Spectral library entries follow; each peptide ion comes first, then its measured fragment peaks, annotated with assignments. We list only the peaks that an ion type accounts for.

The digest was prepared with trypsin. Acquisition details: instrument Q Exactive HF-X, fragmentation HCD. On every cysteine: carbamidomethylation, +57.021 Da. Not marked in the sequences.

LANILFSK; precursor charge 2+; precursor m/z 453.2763
84.081,14 (immonium K-NH3);
86.097,100 (immonium L/I);
87.056,6 (immonium N);
120.081,67 (immonium F);
129.102,14 (y1-H2O);
130.086,10 (y1-NH3);
147.113,15 (y1);
157.133,25 (a2);
185.128,16 (b2);
234.145,6 (y2);
299.172,7 (b3);
341.218,5 (int NIL);
381.211,10 (y3);
494.297,9 (y4);
721.420,9 (y6);
792.461,6 (y7)
Est. probability: 99%

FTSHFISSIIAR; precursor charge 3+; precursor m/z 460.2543
110.071,16 (immonium H);
112.086,3 (immonium R-NH3);
120.081,100 (immonium F);
158.092,4 (y1-NH3);
173.128,8 (int IS-CO);
175.119,24 (y1);
180.124,3 (y3++);
183.112,3 (int IS-H2O);
185.128,3 (int IA);
197.102,3 (int SH-CO);
199.180,16 (int II-CO);
201.123,36 (int IS);
221.128,9 (a2);
225.098,13 (int SH);
227.175,5 (int II);
246.156,15 (y2);
249.124,4 (b2);
257.139,3 (int HF-CO);
285.134,4 (int HF);
308.135,4 (int TSH-H2O);
326.146,6 (int TSH);
342.209,4 (y3-NH3);
359.239,36 (y3);
372.166,7 (int SHF);
445.216,5 (b8-H2O++);
472.323,11 (y4);
473.212,13 (b4);
522.304,8 (y9++);
559.355,16 (y5);
565.815,3 (y10++);
616.349,3 (y11++);
620.279,10 (b5);
646.387,25 (y6);
733.362,5 (b6);
759.474,12 (y7);
889.421,3 (b8-H2O);
906.538,14 (y8)
Est. probability: 99%

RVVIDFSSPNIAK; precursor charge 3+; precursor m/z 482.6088
120.081,100 (b2-NH3++);
129.102,19 (y1-H2O);
130.086,9 (y1-NH3);
147.112,17 (y1);
201.123,5 (y2-NH3);
218.149,5 (y2);
271.668,8 (y5++);
325.187,5 (int PNI);
355.244,23 (b3);
468.327,11 (b4);
542.329,22 (y5);
583.355,62 (b5);
629.354,9 (y6);
716.394,11 (y7);
730.417,6 (b6);
799.440,6 (b7-H2O)
Est. probability: 99%

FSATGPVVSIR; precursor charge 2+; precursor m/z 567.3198
86.097,100 (immonium L/I);
120.081,77 (immonium F);
155.081,7 (int GP);
173.129,7 (int SI-CO);
175.119,35 (y1);
201.124,11 (int SI);
207.112,20 (a2);
217.099,23 (b2-H2O);
288.134,15 (b3-H2O);
288.202,23 (y2);
335.715,8 (y6++);
407.195,9 (b4);
474.299,9 (y4);
670.425,20 (y6);
727.446,33 (y7);
828.494,23 (y8);
899.534,17 (y9);
986.557,10 (y10)
Est. probability: 99%